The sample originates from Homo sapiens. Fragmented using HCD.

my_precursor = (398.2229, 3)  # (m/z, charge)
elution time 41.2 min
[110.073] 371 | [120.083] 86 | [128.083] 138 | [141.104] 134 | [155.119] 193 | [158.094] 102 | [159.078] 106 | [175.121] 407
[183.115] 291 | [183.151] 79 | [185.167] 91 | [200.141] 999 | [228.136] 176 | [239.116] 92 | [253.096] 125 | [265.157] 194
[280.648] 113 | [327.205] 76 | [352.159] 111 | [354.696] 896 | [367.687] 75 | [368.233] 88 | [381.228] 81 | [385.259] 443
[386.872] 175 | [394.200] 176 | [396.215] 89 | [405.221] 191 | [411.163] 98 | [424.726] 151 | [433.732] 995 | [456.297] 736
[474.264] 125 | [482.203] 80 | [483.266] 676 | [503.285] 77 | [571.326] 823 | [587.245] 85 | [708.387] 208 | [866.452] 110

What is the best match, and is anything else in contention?
1) NLVGTHDAPIR (99%)

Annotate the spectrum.
110.07: imm. H, 158.09: y1-NH3, 159.08: int. GT, 175.12: y1, 200.14: a2, 228.14: b2, 239.12: int. TH, 253.10: int. HD, 327.21: b3, 354.70: y6(2+), 368.23: y3-NH3, 385.26: y3, 396.22: y7-H2O(2+), 405.22: y7(2+), 411.16: int. GTHD, 424.73: y8-H2O(2+), 433.73: y8(2+), 456.30: y4, 474.26: y9-H2O(2+), 483.27: y9(2+), 571.33: y5, 708.39: y6, 866.45: y8

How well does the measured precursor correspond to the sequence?
The calculated m/z comes out at 398.2193, for an error of +9.1 ppm.

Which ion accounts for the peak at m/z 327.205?
The ion at m/z 327.205 is b3, corresponding to the first 3 residues (NLV), charge 1+.